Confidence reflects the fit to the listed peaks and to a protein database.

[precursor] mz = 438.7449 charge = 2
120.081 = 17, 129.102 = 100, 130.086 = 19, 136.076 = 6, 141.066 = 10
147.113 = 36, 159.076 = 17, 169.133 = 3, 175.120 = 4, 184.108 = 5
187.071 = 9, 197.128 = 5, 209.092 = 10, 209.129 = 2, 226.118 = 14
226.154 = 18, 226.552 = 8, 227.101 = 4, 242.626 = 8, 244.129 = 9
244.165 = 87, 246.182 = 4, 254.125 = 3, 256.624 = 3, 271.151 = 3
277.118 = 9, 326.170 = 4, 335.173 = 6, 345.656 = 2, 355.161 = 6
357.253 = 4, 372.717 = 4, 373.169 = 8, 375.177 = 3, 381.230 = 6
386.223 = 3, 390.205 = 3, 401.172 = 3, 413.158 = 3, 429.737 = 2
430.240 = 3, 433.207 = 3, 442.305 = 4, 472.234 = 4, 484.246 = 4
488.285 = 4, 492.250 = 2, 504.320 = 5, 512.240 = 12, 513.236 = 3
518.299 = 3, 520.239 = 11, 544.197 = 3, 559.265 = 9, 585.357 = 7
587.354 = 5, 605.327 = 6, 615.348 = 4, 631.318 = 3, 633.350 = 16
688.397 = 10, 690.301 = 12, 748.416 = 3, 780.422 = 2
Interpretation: DKEFIPK (confident)
Mods: none
Molecular formula: C41H65N9O12
Intensity explained: 63%
Bond coverage: 6 of 6
Protein: Phospholipid-binding protein, PBP family (Ferpe_0486, H9UAT1)
Organism: Fervidobacterium pennivorans
Assignments: 147.113 (y1); 244.165 (y2); 357.253 (y3); 504.320 (y4); 633.350 (y5); 381.230 (y6^2); 244.129 (b2); 373.169 (b3); 520.239 (b4); 129.102 (y1-H2O); 130.086 (y1-NH3); 226.154 (y2-H2O); 615.348 (y5-H2O); 372.717 (y6-NH3^2); 226.118 (b2-H2O); 227.101 (b2-NH3); 355.161 (b3-H2O); 429.737 (parent-H2O^2); 277.118 (internal EF); 518.299 (internal KEFI); 120.081 (Imm-F)

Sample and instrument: Species sampled: Fervidobacterium pennivorans DSM 9078. Conditions of this sample: strain: DSM 9078; genome: CP003260. The proteins underwent trypsin digestion. Mass spectrometer used: Orbitrap Exploris 480.